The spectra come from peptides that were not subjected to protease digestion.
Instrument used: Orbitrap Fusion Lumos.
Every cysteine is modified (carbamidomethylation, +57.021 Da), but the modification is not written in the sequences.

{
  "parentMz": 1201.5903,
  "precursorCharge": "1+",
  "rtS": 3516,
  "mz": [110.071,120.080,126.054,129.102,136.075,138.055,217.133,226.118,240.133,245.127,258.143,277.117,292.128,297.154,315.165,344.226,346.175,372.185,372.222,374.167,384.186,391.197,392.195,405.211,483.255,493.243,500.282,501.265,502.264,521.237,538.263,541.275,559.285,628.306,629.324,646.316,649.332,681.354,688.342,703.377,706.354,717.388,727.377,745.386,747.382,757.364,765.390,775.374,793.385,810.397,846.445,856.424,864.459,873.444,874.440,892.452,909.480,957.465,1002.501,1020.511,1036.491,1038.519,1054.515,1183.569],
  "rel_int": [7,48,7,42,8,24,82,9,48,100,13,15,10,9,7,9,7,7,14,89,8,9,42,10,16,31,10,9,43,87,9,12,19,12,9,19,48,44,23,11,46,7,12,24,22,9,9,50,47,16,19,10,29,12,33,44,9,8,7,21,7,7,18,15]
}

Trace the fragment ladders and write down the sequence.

The precursor, m/z 1201.5903 with charge state 1+, has neutral mass 1200.583 Da.

From a start of water plus a proton (19.018), the y ions read from the C-terminal end:
y? 681.354: +662.336 = an unresolved gap
y? 810.397: +129.043 = E
y? 957.465: +147.068 = F
y? 1054.515: +97.050 = P
Going from the last y ion to the whole peptide (MH+): 147.08 = F

Starting from a proton (1.007), the b series reads from the N-terminus:
b2 245.127: +244.120 = a gap (could be F + P, or L/I + M, in either order)
b3 392.195: +147.068 = F
b4 521.237: +129.042 = E
b5 649.332: +128.095 = K
b6 706.354: +57.022 = G
b7 793.385: +87.031 = S
b8 892.452: +99.067 = V
b9 1020.511: +128.059 = Q
Final b -> MH+ less water: 163.07 = Y

Peptide: FPFEKGSVQY | calculated mass: 1200.582 Da.

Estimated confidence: 99%
Labelled peaks: b2+ = 245.127; internal PFE = 374.167; b4+ = 521.237; a2+ = 217.133; b7-H2O+ = 775.374; internal EK-H2O = 240.133; b5+ = 649.332; immonium F = 120.080; b7+ = 793.385; b6+ = 706.354; y6+ = 681.354; b8+ = 892.452; internal PFEK = 502.264; b3+ = 392.195; b8-H2O+ = 874.440; a4+ = 493.243; a8+ = 864.459; b6-H2O+ = 688.342; b9+ = 1020.511; internal PFEKGS = 646.316; internal PFEKG = 559.285; y9+ = 1054.515; y7+ = 810.397; internal FE = 277.117; p-H2O+ = 1183.569; internal KGSV = 372.222; internal EK = 258.143; internal FEK = 405.211; y2-H2O+ = 292.128; y3-H2O+ = 391.197; a7+ = 765.390; internal EKG-H2O = 297.154; y8+ = 957.465; immonium Y = 136.075; internal EKG = 315.165; internal GSVQ = 372.185; b9-H2O+ = 1002.501